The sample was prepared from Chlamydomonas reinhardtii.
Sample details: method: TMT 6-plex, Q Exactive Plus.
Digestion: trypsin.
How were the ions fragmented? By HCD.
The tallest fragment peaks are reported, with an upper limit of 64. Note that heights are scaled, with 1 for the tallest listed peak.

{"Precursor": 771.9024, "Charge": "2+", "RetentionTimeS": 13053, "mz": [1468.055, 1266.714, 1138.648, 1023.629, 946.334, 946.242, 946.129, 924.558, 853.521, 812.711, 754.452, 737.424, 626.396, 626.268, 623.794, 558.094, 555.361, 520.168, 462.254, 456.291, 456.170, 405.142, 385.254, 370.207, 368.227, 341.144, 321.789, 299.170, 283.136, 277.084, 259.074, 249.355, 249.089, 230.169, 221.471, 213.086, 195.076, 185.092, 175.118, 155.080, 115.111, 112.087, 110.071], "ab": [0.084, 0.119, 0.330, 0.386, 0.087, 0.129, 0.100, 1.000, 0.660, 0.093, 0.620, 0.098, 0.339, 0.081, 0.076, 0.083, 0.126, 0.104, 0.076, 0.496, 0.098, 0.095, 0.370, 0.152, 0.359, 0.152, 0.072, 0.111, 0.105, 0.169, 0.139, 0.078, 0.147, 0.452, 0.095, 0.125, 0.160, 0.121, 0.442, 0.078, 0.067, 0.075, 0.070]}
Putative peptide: M[Oxidation]EQDVAVQAVAPLR
Chance of being right: 0.99
Elemental formula: C65H111N19O22S
Monoisotopic mass: 1541.7872 Da
Error: +2.0 ppm
Cleavages seen: 11 of 13
Neutral mass: 1541.790 Da
Stretches of unproven order: M1-E2, P12-L13
Interpreted peaks:
| m/z | ion |
|---|---|
| 175.118 | y1 |
| 385.254 | y3 |
| 456.291 | y4 |
| 555.361 | y5 |
| 626.396 | y6 |
| 754.452 | y7 |
| 853.521 | y8 |
| 924.558 | y9 |
| 1023.629 | y10 |
| 1138.648 | y11 |
| 1266.714 | y12 |
| 277.084 | b2 |
| 405.142 | b3 |
| 520.168 | b4 |
| 368.227 | y3-NH3 |
| 737.424 | y7-NH3 |
| 213.086 | b2-CH4SO |
| 259.074 | b2-H2O |
| 341.144 | b3-CH4SO |
| 456.170 | b4-CH4SO |
| 249.089 | a2 |
| 299.170 | int. AVQ |
| 370.207 | int. AVQA |
| 112.087 | imm R-NH3 |